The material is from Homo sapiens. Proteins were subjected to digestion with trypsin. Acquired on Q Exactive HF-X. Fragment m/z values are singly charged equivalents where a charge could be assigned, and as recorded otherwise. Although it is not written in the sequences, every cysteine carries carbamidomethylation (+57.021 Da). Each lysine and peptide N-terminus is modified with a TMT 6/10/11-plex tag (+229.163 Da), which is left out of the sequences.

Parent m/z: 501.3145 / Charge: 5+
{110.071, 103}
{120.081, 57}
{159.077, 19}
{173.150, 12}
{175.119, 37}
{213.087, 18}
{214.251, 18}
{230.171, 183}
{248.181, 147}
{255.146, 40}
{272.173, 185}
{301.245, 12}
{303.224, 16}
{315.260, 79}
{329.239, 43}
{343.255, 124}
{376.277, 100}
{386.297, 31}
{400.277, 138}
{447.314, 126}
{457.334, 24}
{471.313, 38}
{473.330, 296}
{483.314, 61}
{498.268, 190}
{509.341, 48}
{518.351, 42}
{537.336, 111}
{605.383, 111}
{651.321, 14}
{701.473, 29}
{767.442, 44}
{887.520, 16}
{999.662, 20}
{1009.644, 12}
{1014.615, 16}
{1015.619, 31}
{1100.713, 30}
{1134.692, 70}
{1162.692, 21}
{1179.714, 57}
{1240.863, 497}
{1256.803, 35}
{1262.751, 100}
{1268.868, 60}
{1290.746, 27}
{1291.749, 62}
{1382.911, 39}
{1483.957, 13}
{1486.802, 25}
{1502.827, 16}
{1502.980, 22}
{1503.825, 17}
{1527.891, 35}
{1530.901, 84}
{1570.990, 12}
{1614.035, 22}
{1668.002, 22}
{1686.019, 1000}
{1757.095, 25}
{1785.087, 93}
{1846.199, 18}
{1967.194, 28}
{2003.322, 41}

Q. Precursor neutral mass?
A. Subtract 1.00728 from the m/z and multiply the result by 5: 2501.536 Da.

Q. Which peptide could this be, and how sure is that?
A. GKGPLKNTSDVISAAK, probability 0.99

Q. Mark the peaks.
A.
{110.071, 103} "?"
{120.081, 57} "?"
{159.077, 19} "?"
{173.150, 12} "?"
{175.119, 37} "?"
{213.087, 18} "?"
{214.251, 18} "?"
{230.171, 183} "tag ion"
{248.181, 147} "?"
{255.146, 40} "?"
{272.173, 185} "?"
{301.245, 12} "?"
{303.224, 16} "?"
{315.260, 79} "?"
{329.239, 43} "?"
{343.255, 124} "?"
{376.277, 100} "y1"
{386.297, 31} "?"
{400.277, 138} "?"
{447.314, 126} "y2"
{457.334, 24} "?"
{471.313, 38} "?"
{473.330, 296} "?"
{483.314, 61} "?"
{498.268, 190} "?"
{509.341, 48} "?"
{518.351, 42} "y3"
{537.336, 111} "?"
{605.383, 111} "y4"
{651.321, 14} "?"
{701.473, 29} "b3"
{767.442, 44} "?"
{887.520, 16} "?"
{999.662, 20} "?"
{1009.644, 12} "?"
{1014.615, 16} "?"
{1015.619, 31} "?"
{1100.713, 30} "?"
{1134.692, 70} "?"
{1162.692, 21} "?"
{1179.714, 57} "?"
{1240.863, 497} "?"
{1256.803, 35} "?"
{1262.751, 100} "?"
{1268.868, 60} "b6"
{1290.746, 27} "?"
{1291.749, 62} "?"
{1382.911, 39} "b7"
{1483.957, 13} "b8"
{1486.802, 25} "?"
{1502.827, 16} "?"
{1502.980, 22} "?"
{1503.825, 17} "?"
{1527.891, 35} "?"
{1530.901, 84} "?"
{1570.990, 12} "b9"
{1614.035, 22} "?"
{1668.002, 22} "b10-H2O"
{1686.019, 1000} "b10"
{1757.095, 25} "a11"
{1785.087, 93} "b11"
{1846.199, 18} "?"
{1967.194, 28} "b13-H2O"
{2003.322, 41} "?"